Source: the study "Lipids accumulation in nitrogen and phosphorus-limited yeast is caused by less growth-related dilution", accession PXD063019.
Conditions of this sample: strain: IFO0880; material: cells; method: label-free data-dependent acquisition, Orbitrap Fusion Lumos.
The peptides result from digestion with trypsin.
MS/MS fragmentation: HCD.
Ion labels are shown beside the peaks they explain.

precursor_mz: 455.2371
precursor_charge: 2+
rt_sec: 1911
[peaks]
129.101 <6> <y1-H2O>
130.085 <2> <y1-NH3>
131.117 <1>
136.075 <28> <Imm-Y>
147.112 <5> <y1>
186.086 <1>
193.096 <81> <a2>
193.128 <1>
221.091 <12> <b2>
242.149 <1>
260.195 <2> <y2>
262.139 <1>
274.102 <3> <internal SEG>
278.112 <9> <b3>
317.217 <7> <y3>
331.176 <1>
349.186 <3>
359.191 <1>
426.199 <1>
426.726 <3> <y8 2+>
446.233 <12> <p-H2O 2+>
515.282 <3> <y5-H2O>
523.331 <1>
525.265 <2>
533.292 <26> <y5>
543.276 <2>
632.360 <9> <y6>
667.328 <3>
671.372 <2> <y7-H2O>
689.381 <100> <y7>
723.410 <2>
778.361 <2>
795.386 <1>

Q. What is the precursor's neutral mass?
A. The m/z less the proton mass (1.00728), all multiplied by 2, is 908.460 Da.

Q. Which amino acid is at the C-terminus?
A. Lysine (K)

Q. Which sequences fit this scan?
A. GYGVSEGLK
Posterior probability: 99%